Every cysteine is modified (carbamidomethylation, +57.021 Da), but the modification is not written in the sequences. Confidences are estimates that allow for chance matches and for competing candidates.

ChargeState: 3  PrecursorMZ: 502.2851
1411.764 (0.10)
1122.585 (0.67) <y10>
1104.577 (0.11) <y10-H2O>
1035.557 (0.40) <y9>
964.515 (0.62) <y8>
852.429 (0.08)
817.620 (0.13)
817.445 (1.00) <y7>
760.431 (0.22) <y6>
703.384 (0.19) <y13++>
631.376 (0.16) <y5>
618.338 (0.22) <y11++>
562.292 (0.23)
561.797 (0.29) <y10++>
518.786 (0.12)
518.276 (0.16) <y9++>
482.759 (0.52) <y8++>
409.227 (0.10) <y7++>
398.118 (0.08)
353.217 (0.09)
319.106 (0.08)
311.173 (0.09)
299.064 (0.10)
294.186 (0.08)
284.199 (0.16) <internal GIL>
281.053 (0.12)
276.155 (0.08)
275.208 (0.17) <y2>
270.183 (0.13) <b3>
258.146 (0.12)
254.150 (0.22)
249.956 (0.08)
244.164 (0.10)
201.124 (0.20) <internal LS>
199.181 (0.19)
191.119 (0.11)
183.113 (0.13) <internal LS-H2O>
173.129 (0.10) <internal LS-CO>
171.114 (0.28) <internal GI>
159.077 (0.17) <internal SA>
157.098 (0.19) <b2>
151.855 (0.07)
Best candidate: VGILSAFGEENLKK (99%)
Elemental formula: C68H113N17O21 | Backbone bonds with an ion: 10 of 13 | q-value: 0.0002 | Observed mass: 1503.833 Da | Residues whose order the peaks leave open: E10-L12

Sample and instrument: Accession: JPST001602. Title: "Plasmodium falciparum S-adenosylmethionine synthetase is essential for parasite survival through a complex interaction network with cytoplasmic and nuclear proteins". Sample conditions: organism: Plasmodium falciparum; strain: NF54; extract: streptavidin pull-down of biotinylated proteins; method: nanoLC-MS/MS Orbitrap Exploris 480 DDA positive mode. Protease: trypsin. MS/MS fragmentation: HCD.